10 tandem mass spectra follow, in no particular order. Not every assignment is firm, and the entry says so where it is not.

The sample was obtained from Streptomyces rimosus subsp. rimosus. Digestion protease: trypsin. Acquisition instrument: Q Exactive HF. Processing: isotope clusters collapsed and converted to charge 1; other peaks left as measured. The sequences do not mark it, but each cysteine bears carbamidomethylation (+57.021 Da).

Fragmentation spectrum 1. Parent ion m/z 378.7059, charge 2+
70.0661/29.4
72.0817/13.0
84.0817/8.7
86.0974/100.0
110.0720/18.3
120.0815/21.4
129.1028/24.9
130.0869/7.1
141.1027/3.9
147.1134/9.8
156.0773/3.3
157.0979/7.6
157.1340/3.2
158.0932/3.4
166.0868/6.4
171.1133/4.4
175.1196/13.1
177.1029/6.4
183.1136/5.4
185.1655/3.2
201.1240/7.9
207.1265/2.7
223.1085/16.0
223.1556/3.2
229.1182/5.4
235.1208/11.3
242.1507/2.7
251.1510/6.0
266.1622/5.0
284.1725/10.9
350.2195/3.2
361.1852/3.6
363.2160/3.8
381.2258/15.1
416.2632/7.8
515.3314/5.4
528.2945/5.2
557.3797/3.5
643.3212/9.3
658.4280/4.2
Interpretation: unassigned

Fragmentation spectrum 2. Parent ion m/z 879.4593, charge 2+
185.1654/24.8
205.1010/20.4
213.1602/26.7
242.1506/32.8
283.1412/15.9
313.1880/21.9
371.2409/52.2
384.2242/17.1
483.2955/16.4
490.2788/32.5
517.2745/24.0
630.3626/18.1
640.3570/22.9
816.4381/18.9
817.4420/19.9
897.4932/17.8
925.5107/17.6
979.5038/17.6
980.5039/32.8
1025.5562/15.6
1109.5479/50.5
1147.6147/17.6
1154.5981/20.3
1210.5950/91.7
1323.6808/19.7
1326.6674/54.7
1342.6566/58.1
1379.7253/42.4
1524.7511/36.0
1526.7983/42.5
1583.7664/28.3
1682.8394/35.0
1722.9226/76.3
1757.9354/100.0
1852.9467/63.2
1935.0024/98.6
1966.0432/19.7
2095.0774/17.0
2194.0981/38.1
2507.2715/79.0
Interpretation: unidentified

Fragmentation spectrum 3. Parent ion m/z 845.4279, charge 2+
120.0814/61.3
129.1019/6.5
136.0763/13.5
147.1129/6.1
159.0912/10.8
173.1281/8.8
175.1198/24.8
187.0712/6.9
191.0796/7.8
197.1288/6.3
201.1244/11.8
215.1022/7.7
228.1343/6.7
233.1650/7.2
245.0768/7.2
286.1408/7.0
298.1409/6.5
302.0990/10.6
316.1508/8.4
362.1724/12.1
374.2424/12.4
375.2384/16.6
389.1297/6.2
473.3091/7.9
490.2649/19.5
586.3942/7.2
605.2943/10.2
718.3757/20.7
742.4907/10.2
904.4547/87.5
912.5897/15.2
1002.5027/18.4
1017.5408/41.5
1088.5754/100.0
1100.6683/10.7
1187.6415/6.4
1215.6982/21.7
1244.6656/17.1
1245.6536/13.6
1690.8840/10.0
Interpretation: no reliable match

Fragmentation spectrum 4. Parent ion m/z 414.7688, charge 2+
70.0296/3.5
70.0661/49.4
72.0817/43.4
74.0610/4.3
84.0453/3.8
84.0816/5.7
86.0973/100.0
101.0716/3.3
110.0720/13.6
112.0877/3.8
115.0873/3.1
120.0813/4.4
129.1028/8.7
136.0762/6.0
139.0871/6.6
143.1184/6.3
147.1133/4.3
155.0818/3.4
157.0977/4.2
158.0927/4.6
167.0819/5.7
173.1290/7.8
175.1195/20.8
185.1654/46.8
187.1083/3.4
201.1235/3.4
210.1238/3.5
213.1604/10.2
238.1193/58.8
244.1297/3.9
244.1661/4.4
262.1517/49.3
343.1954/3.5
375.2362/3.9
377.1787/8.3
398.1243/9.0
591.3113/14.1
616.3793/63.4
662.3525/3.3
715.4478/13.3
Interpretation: IVGSVVVR
P(correct): 35%
Assignments: 175.1195 y1 +R, 616.3793 y6, 715.4478 y7 +V, 213.1604 b2 +IV, 158.0927 y1-NH3, 185.1654 a2, 129.1028 internal VG-CO, 157.0977 internal VG, 187.1083 internal SV, 244.1297 internal VGS, 343.1954 internal VGSV, 72.0817 imm(V), 86.0973 imm(L/I), 112.0877 imm(R-NH3)

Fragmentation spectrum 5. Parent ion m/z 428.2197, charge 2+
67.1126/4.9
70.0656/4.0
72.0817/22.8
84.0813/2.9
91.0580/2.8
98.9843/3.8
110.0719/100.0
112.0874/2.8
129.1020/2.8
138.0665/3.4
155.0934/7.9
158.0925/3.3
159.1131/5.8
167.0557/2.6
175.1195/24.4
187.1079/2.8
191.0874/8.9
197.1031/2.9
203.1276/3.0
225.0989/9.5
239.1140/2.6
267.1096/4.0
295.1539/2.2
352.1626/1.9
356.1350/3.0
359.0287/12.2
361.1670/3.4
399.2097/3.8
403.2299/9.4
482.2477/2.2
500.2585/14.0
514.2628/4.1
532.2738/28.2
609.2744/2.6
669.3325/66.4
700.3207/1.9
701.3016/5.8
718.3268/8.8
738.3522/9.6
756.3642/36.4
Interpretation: VSHEVER
P(correct): 90%
Precursor error: +0.3 ppm
Matched intensity: 75%
Assignments: 175.1195 y1 +R, 403.2299 y3 +VE, 532.2738 y4 +E, 669.3325 y5 +H, 756.3642 y6 +S, 187.1079 b2 +VS, 158.0925 y1-NH3, 514.2628 y4-H2O, 738.3522 y6-H2O, 159.1131 a2, 197.1031 internal SH-CO, 225.0989 internal SH, 239.1140 internal HE-CO, 267.1096 internal HE, 72.0817 imm(V), 110.0719 imm(H), 112.0874 imm(R-NH3)

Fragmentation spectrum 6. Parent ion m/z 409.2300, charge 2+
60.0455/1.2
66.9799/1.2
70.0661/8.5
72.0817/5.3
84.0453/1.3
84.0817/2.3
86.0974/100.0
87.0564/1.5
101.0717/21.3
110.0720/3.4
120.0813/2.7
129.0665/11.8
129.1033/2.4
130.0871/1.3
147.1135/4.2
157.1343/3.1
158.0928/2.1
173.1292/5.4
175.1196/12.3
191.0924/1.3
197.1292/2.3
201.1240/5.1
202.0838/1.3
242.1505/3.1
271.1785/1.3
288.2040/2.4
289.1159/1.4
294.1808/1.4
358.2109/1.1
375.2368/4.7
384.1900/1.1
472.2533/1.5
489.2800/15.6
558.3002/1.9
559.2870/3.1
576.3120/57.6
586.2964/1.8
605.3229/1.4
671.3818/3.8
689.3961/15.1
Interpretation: GALSNSIR
P(correct): 95%
Precursor error: +0.1 ppm
Matched intensity: 86%
Assignments: 175.1196 y1 +R, 288.2040 y2 +I, 375.2368 y3 +S, 489.2800 y4 +N, 576.3120 y5 +S, 689.3961 y6 +L, 129.0665 b2 +GA, 242.1505 b3 +L, 158.0928 y1-NH3, 271.1785 y2-NH3, 358.2109 y3-NH3, 472.2533 y4-NH3, 558.3002 y5-H2O, 559.2870 y5-NH3, 671.3818 y6-H2O, 101.0717 a2, 173.1292 internal LS-CO, 201.1240 internal LS, 202.0838 internal SN, 289.1159 internal SNS, 60.0455 imm(S), 86.0974 imm(L/I), 87.0564 imm(N)

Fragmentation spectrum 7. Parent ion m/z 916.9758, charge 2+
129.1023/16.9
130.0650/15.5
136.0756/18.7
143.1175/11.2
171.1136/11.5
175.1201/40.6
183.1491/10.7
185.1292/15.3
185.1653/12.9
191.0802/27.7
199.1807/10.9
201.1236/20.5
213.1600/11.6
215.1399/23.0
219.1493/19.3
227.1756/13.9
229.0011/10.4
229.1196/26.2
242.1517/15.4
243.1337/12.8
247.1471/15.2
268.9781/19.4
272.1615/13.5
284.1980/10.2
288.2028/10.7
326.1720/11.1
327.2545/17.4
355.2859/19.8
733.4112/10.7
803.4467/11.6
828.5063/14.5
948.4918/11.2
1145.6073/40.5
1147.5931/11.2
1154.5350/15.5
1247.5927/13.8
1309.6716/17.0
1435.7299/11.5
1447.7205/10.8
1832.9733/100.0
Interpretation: not identified

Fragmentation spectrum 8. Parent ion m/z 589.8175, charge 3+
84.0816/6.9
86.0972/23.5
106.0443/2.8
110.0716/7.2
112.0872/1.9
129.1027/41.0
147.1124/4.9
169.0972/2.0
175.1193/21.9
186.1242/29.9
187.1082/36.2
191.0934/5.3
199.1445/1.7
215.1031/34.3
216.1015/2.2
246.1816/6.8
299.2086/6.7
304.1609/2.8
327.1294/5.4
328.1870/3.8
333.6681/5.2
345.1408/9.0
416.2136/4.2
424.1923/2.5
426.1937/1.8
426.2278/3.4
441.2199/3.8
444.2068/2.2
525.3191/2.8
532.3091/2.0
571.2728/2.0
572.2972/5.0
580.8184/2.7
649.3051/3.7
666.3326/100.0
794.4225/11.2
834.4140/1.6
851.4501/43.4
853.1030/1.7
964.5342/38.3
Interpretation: no peptide assigned

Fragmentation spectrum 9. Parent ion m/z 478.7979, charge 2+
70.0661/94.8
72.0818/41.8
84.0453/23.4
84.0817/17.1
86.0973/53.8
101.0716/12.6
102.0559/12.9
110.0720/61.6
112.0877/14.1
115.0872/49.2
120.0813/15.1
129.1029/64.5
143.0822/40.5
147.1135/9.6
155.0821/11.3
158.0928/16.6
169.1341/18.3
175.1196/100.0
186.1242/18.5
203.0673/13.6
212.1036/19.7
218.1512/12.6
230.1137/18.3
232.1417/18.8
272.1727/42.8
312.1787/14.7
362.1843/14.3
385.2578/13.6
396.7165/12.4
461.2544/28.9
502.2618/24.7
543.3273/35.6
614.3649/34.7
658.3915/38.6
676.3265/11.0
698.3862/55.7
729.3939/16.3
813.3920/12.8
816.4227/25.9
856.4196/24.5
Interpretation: KASVVSIPR
P(correct): 35%
Assignments: 175.1196 y1 +R, 272.1727 y2 +P, 385.2578 y3 +I, 158.0928 y1-NH3, 70.0661 imm(P), 72.0818 imm(V), 84.0817 imm(K-NH3), 86.0973 imm(L/I), 112.0877 imm(R-NH3)

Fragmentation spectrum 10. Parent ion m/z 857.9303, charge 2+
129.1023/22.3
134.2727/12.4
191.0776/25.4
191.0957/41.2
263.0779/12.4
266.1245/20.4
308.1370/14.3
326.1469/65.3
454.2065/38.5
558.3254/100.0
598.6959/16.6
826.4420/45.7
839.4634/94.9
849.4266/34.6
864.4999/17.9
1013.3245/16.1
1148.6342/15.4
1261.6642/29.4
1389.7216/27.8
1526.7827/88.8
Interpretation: STHDLARELGPAYER
P(correct): 50%
Assignments: 1389.7216 y12, 1526.7827 y13 +H, 326.1469 b3 +STH, 308.1370 b3-H2O, 849.4266 p-NH3(2+)